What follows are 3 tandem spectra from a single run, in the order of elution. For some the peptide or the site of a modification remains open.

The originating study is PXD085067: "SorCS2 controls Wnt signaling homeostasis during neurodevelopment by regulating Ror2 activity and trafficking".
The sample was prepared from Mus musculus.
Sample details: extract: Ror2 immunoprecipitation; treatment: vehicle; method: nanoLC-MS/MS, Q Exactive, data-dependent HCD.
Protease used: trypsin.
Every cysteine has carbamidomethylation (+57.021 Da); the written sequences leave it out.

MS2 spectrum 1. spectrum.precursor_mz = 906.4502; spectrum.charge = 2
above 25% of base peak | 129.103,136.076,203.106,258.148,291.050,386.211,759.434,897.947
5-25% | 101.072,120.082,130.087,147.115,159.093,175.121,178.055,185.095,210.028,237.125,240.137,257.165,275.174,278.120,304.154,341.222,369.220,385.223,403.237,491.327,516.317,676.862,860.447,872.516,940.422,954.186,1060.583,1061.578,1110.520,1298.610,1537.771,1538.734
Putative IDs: unassigned

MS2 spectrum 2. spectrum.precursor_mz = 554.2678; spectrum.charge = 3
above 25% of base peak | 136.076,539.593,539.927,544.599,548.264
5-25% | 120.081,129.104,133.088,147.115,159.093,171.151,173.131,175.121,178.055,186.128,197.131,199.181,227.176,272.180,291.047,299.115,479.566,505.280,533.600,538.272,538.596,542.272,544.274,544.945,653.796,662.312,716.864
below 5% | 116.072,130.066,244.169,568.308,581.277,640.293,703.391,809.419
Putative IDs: not identified

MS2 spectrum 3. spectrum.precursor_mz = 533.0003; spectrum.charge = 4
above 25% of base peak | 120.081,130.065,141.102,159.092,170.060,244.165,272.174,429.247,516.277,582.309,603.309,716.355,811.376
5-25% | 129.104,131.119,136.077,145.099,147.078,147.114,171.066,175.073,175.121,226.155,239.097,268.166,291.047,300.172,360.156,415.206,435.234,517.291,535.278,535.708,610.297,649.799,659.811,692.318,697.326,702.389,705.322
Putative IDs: no confident match